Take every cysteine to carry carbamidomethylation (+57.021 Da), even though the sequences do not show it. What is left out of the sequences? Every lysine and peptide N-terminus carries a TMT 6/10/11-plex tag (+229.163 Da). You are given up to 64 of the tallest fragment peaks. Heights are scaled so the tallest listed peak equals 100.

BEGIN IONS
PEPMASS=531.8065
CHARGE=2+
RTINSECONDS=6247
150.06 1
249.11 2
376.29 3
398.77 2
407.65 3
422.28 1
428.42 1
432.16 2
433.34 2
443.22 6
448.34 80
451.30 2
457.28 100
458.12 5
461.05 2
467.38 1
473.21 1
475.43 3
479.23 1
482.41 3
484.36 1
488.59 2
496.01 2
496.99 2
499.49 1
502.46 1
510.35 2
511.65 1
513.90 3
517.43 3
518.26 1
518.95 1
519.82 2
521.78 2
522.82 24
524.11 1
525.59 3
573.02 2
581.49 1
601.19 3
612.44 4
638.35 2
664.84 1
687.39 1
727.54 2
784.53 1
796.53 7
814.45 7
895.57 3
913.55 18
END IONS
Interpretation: VVALDSVM
Reliability: high
PTMs: only the fixed ones | Calculated monoisotopic mass: 1061.5994 Da | Mass error: -0.9 ppm | Matched intensity: 20% | Backbone bonds with an ion: 3 of 7 | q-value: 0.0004 | Taxon: Homo sapiens
Fragment matches: y4 451.30; precursor-H2O++ 522.82; b4 612.44; b6-H2O 796.53; b6 814.45; b7-H2O 895.57; b7 913.55

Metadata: Source species: Homo sapiens. Sample details: fraction: 5. Proteolysis: trypsin. Mass spectrometer: Orbitrap Fusion Lumos. Fragmentation method: CID. MS2 resolution: low (0.5 m/z tolerance).